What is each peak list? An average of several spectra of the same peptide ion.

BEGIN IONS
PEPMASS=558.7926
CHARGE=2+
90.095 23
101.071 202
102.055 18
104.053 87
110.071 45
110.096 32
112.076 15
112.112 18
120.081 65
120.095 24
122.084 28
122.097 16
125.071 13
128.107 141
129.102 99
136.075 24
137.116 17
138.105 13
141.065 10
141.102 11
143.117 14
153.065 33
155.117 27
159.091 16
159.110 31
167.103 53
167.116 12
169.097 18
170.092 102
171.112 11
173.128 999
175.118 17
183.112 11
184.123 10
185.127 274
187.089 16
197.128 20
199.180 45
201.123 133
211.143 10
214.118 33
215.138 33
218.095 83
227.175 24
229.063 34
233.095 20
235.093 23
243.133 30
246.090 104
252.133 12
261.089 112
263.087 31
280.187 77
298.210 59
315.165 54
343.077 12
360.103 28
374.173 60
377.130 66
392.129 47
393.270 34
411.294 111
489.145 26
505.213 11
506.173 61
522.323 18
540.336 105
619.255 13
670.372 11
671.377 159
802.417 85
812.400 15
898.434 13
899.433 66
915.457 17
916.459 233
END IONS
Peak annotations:
ion	m/z
y1 +R[+10.0083]	185.127
y2 +I	298.210
y3 +L	411.294
y4 +E	540.336
y5 +M	671.377
y6 +M	802.417
y7 +N	916.459
b2 +TV	201.123
b3 +N	315.165
y1-H2O	167.116
y4-H2O	522.323
y7-NH3	899.433
b2-H2O	183.112
a2	173.128
internal LI-CO	199.180
internal VN	214.118
internal EL-CO	215.138
internal NM-CO	218.095
internal LI	227.175
internal ME-CO	233.095
internal MM-CO	235.093
internal EL	243.133
internal NM	246.090
internal ME	261.089
internal MM	263.087
internal MEL	374.173
internal NMM	377.130
internal MME	392.129
internal MMEL	505.213
internal NMME	506.173
imm E	102.055
imm M	104.053
Best match: TVNMMELIR[+10.0083]
How sure: confident, 99%
Formula: C40[13C]6H83N9[15N]4O14S2 | Matched intensity: 69% | Backbone bonds with an ion: 7 of 8

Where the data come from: The biological material was derived from Escherichia coli. How were the ions fragmented? By HCD.